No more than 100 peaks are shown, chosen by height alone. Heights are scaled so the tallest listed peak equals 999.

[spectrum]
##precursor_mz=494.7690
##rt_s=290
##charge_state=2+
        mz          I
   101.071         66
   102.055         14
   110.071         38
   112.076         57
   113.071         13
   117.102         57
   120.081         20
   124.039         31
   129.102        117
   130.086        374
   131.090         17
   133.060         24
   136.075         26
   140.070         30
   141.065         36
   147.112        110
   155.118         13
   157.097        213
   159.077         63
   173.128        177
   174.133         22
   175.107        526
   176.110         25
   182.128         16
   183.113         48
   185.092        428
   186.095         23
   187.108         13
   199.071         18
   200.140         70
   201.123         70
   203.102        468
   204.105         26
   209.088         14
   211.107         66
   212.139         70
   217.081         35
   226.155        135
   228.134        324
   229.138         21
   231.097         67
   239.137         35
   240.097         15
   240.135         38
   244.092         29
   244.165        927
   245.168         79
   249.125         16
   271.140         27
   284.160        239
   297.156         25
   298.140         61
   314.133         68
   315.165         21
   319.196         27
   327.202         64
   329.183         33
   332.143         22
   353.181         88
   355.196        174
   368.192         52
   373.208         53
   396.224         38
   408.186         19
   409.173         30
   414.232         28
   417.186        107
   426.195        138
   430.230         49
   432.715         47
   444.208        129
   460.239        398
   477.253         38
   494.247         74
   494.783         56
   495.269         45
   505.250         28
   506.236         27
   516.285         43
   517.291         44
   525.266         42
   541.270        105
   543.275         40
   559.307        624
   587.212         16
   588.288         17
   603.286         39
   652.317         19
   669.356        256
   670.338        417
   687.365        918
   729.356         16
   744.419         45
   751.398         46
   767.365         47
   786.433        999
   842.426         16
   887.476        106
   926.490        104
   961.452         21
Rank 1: TTVQVSEPK
Probability correct: 0.99
Other candidates: none in contention
Molecular formula: C42H73N11O16 | Precursor mass error: -0.2 ppm | Explained intensity: 77% | Order not fixed by the main ion series: none
Peak identities: 147.112 -> y1, 244.165 -> y2, 373.208 -> y3, 460.239 -> y4, 559.307 -> y5, 687.365 -> y6, 786.433 -> y7, 887.476 -> y8, 203.102 -> b2, 430.230 -> b4, 842.426 -> b8, 129.102 -> y1-H2O, 130.086 -> y1-NH3, 226.155 -> y2-H2O, 355.196 -> y3-H2O, 669.356 -> y6-H2O, 670.338 -> y6-NH3, 185.092 -> b2-H2O, 284.160 -> b3-H2O, 175.107 -> a2, 173.128 -> int. TV-CO, 183.113 -> int. TV-H2O, 187.108 -> int. VS, 199.071 -> int. SE-H2O, 200.140 -> int. VQ-CO, 201.123 -> int. TV, 217.081 -> int. SE, 228.134 -> int. VQ, 297.156 -> int. QVS-H2O, 314.133 -> int. SEP, 315.165 -> int. QVS, 327.202 -> int. VQV, 329.183 -> int. TVQ, 414.232 -> int. VQVS, 444.208 -> int. QVSE, 101.071 -> imm. Q, 102.055 -> imm. E, 131.090 -> y1-NH3 13C, 174.133 -> int. TV-CO 13C, 176.110 -> a2 13C, 186.095 -> b2-H2O 13C, 204.105 -> b2 13C, 229.138 -> int. VQ 13C, 245.168 -> y2 13C

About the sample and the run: The sample was digested using trypsin. Instrument = Orbitrap Fusion Lumos.